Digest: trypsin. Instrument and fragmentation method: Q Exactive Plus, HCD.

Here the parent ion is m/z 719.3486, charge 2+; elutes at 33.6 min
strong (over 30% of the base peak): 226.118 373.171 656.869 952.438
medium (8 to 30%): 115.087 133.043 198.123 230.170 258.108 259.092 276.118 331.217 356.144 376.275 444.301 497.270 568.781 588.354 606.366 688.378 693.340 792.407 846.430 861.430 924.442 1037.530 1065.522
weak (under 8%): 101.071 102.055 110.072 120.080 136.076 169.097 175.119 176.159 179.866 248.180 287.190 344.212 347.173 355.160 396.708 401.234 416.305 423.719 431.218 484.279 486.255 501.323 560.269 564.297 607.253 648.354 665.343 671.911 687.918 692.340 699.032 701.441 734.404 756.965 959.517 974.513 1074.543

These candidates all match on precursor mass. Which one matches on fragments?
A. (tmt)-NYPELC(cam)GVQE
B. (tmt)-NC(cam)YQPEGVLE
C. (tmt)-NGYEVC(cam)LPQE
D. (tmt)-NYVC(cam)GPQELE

Option: C; peptide: (tmt)-NGYEVC(cam)LPQE.

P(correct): 99%
Explained peaks: 101.071 is immonium Q; 102.055 is immonium E; 133.043 is immonium C(cam); 136.076 is immonium Y; 230.170 is intact tag; 258.108 is y(2)-H2O; 259.092 is y(2)-NH3; 276.118 is y(2); 344.212 is b(1); 355.160 is y(3)-H2O; 356.144 is y(3)-NH3; 373.171 is y(3); 401.234 is b(2); 486.255 is y(4); 564.297 is b(3); 665.343 is a(4); 693.340 is b(4); 792.407 is b(5); 924.442 is a(6); 952.438 is b(6); 1037.530 is a(7); 1065.522 is b(7)